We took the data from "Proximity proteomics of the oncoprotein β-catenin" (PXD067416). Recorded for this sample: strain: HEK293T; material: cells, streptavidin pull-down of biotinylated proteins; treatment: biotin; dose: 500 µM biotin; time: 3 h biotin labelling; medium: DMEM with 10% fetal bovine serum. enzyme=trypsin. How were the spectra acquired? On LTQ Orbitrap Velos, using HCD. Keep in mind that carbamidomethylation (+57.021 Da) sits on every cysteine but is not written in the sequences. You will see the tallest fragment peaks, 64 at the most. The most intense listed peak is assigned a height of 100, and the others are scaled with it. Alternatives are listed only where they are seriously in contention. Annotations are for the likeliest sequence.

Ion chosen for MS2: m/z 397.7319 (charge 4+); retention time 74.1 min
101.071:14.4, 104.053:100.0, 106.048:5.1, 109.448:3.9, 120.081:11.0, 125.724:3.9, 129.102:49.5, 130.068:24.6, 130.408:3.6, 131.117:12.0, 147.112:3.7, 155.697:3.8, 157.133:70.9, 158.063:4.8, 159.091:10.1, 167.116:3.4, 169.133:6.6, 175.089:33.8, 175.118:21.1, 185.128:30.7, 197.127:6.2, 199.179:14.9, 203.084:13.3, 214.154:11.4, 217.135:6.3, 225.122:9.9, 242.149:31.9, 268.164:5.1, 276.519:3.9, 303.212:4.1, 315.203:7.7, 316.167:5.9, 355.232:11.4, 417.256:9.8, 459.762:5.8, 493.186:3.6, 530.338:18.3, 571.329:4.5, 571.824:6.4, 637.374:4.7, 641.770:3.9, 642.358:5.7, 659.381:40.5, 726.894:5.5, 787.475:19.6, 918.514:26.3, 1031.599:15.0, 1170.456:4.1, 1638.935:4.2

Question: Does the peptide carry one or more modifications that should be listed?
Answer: No, there is none to report.

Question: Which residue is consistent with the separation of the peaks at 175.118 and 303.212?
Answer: The match is lysine (K): gap 128.094, residue mass 128.095.

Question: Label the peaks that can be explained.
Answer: 175.12 is y1; 303.21 is y2; 417.26 is y3; 530.34 is y4; 659.38 is y5; 787.48 is y6; 918.51 is y7; 459.76 is y7^2; 1031.60 is y8; 203.08 is b2; 316.17 is b3; 642.36 is y5-NH3; 571.33 is y9-H2O^2; 571.82 is y9-NH3^2; 175.09 is a2; 157.13 is internal AI-CO; 185.13 is internal AI; 214.15 is internal LQ-CO; 242.15 is internal LQ; 355.23 is internal ILQ; 101.07 is immonium Q; 104.05 is immonium M

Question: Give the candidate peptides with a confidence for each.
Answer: MAILQIMKELNKR
Confidence in the match: secure